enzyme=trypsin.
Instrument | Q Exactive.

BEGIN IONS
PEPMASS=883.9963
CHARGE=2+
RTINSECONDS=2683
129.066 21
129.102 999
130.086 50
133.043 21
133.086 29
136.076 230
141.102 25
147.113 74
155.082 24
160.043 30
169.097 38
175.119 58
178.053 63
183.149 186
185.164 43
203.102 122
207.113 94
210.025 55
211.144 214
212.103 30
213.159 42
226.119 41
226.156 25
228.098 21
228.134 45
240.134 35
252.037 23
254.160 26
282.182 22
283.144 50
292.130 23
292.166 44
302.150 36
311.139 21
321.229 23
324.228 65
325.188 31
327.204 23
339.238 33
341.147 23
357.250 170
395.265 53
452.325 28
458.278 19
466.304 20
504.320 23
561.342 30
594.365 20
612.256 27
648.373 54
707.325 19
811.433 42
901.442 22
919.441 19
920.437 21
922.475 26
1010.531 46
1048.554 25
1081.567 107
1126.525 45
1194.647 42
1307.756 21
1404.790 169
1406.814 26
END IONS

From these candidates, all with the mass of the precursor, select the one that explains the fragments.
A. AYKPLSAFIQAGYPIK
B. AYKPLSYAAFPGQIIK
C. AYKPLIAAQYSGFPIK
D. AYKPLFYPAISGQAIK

Candidate C. Looking at matched b and y ions, we get 6 for A, 4 for B, 11 for C and 4 for D.

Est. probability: 0.99
Identified fragments:
147.113 y(1)
357.250 y(3)
504.320 y(4)
561.342 y(5)
648.373 y(6)
811.433 y(7)
1010.531 y(9)
1081.567 y(10)
1194.647 y(11)
1307.756 y(12)
1404.790 y(13)
129.102 y(1)-H2O
130.086 y(1)-NH3
339.238 y(3)-H2O
922.475 y(8)-NH3
207.113 a(2)
292.130 internal-SGF
302.150 internal-GFP
324.228 internal-PLI
395.265 internal-PLIA
452.325 internal-KPLI
466.304 internal-PLIAA
594.365 internal-PLIAAQ
136.076 imm Y